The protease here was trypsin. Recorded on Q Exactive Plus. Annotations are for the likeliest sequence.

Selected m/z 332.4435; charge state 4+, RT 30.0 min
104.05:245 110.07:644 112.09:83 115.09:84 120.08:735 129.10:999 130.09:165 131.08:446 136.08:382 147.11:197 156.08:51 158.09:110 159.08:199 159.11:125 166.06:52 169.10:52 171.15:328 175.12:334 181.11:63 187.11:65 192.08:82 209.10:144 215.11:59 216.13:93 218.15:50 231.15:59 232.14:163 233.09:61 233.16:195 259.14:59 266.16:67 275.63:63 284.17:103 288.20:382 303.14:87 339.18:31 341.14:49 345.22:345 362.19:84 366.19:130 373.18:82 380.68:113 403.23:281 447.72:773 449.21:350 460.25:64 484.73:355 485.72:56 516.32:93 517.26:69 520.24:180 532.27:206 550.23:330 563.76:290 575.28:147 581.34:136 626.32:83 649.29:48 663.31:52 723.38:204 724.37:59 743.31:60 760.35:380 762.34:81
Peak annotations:
147.11  y(1) +K
284.17  y(2) +H
626.32  y(5) +NEV
723.38  y(6) +P
362.19  y(6) 2+
129.10  y(1)-H2O
130.09  y(1)-NH3
266.16  y(2)-H2O
259.14  b(2)-NH3
110.07  imm H
120.08  imm F
Possible sequences:
1. KFISKPNEVHK (90%)
Modified residues: none
Formula: C61H99N17O16
Calculated monoisotopic mass: 1325.7456 Da
Error: -0.5 ppm
Explained intensity: 27%
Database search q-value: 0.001
Residues the ladder does not order: K1-K5, N7-V9